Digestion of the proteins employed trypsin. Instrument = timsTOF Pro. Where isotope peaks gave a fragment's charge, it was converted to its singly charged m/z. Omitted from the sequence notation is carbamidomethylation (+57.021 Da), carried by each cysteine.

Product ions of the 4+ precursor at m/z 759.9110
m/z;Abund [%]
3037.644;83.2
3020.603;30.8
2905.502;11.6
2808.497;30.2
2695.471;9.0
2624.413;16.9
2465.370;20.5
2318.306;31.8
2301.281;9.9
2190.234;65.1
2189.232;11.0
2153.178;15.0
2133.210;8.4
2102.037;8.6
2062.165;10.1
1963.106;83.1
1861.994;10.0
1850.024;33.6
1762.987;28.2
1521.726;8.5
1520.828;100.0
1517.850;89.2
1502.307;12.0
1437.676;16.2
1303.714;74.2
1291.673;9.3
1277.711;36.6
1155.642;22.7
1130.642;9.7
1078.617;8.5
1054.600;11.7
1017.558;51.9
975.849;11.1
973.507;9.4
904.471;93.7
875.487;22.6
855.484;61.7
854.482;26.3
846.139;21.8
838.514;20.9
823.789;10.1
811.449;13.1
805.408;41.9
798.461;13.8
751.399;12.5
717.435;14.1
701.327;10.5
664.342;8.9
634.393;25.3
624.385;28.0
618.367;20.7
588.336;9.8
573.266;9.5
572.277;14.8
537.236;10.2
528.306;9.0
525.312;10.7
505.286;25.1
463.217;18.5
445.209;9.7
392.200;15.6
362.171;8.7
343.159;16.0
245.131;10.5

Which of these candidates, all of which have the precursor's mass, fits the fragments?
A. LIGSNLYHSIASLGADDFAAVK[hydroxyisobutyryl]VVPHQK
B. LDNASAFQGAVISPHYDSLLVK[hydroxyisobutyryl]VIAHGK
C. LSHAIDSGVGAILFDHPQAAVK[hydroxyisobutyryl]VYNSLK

Final answer: B, LDNASAFQGAVISPHYDSLLVK[hydroxyisobutyryl]VIAHGK. Matching b and y ions: 0 for A, 16 for B and 0 for C.

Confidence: 90%
Fragment ions:
ion	m/z
y5+	525.312
y6+	624.385
y7+	838.514
y15+	1762.987
y15+++	588.336
y16+	1850.024
y17+	1963.106
y18+	2062.165
y19+	2133.210
y20+	2190.234
y21+	2318.306
y22+	2465.370
y23+++	846.139
y26+	2808.497
b3+	343.159
b6+	572.277
y21-NH3+	2301.281
y24-NH3++	1303.714
y27-H2O+	2905.502
b7-H2O+	701.327